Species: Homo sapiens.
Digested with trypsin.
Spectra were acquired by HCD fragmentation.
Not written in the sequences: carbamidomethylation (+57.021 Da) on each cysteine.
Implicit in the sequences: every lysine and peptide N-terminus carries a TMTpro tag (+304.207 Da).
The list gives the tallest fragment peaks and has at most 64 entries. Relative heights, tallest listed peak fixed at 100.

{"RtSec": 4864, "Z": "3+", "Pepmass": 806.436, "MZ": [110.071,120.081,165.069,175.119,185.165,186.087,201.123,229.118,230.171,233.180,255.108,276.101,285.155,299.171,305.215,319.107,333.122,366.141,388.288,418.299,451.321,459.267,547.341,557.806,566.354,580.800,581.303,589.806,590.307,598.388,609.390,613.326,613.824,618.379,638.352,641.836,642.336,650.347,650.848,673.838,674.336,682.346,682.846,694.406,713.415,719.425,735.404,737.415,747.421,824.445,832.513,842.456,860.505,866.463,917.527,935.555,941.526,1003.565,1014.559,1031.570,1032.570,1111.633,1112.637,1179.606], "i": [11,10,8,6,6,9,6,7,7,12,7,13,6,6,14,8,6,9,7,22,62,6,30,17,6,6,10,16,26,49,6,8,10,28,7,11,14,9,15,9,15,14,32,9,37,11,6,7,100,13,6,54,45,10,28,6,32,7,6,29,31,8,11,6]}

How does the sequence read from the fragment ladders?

Precursor m/z 806.436 at 3+ works out to 2416.286 Da neutral mass.

From a start of water plus a proton (19.018), the y ions read from the C-terminal end:
y1 451.321: +432.303 = K(+304.21)
y2 598.388: +147.067 = F
y3 713.415: +115.027 = D
y4 842.456: +129.041 = E
y5 941.526: +99.070 = V
y7 1111.633: +170.107 = tentatively A + V, or G + L/I, order unknown
From the last y ion to the intact peptide (MH+): 1305.66 = a gap, left open

b ions read from the N-terminal end; the starting point is a proton (1.007):
b1 418.299: +417.292 = L/I with the terminal +304.21
b2 547.341: +129.042 = E
b3 618.379: +71.038 = A
b4 747.421: +129.042 = E
b5 860.505: +113.084 = L/I
b6 917.527: +57.022 = G
b7 1031.570: +114.043 = N

Across the two ladders, b 1031.570 to the complement of y 1111.633: 275.10 = tentatively M(+15.99) + Q, order unknown

Putting the steps together: LEAELGN[275.10 Da][170.107 Da]VEDFK. This is not a full sequence. Read L as L or I.

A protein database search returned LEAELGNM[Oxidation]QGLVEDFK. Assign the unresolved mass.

Gap 275.10 -> M[Oxidation]Q (275.094)
Gap 170.107 -> GL (170.106)
The peptide's calculated mass is 2416.281 Da.

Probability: 99%
Peak identities: b4 (747.421), y1 (451.321), y4 (842.456), y2 (598.388), b5 (860.505), y3 (713.415), y5 (941.526), b7 13C (1032.570), b2 (547.341), b7 (1031.570), b6 (917.527), b3 (618.379), b1 (418.299), cleaved tag (305.215), M[Oxidation]Q internal (276.101), y4-H2O (824.445), a4 (719.425), imm(F) (120.081), QG internal (186.087), GNM[Oxidation] internal (319.107), y7 (1111.633), VE internal (229.118), QGL internal (299.171), M[Oxidation]QG internal (333.122), LGN internal (285.155), a5 (832.513), VE-CO internal (201.123)